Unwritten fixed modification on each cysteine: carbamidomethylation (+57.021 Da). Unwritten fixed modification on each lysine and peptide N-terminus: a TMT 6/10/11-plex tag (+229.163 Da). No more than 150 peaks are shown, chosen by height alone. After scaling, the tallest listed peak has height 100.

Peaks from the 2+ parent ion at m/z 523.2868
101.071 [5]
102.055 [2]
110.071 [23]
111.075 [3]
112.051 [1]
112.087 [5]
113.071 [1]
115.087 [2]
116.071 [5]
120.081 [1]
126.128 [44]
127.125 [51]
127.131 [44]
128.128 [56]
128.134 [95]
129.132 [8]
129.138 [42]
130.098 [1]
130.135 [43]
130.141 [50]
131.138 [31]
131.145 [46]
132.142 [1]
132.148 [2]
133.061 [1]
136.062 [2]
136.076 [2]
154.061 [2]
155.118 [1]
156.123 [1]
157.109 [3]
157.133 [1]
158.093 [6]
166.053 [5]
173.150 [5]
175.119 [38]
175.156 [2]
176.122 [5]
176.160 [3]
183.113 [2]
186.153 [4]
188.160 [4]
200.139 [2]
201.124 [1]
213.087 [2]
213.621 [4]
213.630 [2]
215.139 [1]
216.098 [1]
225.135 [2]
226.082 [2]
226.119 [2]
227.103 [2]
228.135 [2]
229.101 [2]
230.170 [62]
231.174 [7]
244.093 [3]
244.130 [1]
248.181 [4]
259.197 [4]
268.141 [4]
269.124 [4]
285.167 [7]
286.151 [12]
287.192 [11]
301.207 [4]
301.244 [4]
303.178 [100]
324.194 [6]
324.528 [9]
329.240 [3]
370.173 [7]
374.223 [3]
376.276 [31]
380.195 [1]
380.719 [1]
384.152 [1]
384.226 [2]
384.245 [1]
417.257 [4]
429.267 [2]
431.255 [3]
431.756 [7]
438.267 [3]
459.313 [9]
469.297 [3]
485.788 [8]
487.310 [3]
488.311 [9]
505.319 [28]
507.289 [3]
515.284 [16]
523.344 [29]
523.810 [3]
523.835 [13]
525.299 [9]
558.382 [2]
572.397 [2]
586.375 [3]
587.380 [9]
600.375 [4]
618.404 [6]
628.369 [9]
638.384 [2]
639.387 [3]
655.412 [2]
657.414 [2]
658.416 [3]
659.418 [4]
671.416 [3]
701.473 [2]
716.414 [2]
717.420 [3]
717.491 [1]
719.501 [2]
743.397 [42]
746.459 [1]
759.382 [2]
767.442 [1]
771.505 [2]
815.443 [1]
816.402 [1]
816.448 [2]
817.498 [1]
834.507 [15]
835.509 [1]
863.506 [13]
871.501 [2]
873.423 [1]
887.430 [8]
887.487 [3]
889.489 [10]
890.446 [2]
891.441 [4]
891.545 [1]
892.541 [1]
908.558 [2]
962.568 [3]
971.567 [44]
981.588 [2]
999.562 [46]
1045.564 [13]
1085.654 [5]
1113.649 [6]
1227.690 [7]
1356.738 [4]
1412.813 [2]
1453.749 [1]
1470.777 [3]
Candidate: GPMLDQR [possible, 45%]; or GPMIDQR [possible, 45%]; or another sequence or form [unlikely, 10%]
Leucine and isoleucine cannot be told apart here.
Measured neutral mass: 1044.559 Da
Interpreted peaks (first sequence): {"303.178": "y2", "128.134": "reporter ion", "230.170": "whole tag", "128.128": "reporter ion", "127.125": "reporter ion", "130.141": "reporter ion", "131.145": "reporter ion", "127.131": "reporter ion", "126.128": "reporter ion", "130.135": "reporter ion", "129.138": "reporter ion", "743.397": "b5", "175.119": "y1", "131.138": "reporter ion", "515.284": "b3", "1045.564": "parent", "286.151": "y2-NH3", "287.192": "b1", "628.369": "b4", "129.132": "reporter ion", "231.174": "whole tag isotope", "285.167": "y2-H2O", "158.093": "y1-NH3", "176.122": "y1 isotope", "101.071": "imm. Q", "112.087": "imm. R-NH3", "600.375": "a4", "259.197": "a1", "157.109": "y1-H2O", "759.382": "y6", "132.148": "reporter ion isotope", "384.245": "b2", "380.195": "y6++", "132.142": "reporter ion isotope"}

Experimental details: The origin of the sample is Homo sapiens. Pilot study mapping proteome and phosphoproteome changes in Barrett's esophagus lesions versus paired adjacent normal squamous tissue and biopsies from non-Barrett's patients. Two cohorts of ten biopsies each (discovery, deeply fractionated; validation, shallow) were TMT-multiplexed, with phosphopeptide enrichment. For digestion, trypsin was used. Recorded on Q Exactive HF-X. Charge deconvolution was applied to those fragments whose charge was readable.